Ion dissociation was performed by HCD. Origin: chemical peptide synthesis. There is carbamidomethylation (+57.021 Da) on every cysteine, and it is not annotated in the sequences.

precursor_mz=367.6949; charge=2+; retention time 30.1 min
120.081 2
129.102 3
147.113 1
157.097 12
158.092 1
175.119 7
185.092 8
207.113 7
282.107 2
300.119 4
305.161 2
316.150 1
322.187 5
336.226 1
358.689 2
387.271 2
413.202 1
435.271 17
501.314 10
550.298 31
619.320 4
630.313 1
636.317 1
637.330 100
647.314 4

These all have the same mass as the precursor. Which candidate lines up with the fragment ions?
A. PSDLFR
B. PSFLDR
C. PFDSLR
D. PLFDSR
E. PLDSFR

Answer: A

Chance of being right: 0.99
Assigned peaks: [(637.330, "y5"), (550.298, "y4"), (435.271, "y3"), (157.097, "a2"), (185.092, "b2"), (175.119, "y1"), (322.187, "y2"), (300.119, "b3"), (619.320, "y5-H2O"), (120.081, "F immonium"), (358.689, "parent-H2O²⁺"), (305.161, "y2-NH3"), (282.107, "b3-H2O"), (158.092, "y1-NH3"), (316.150, "SDL internal"), (413.202, "b4")]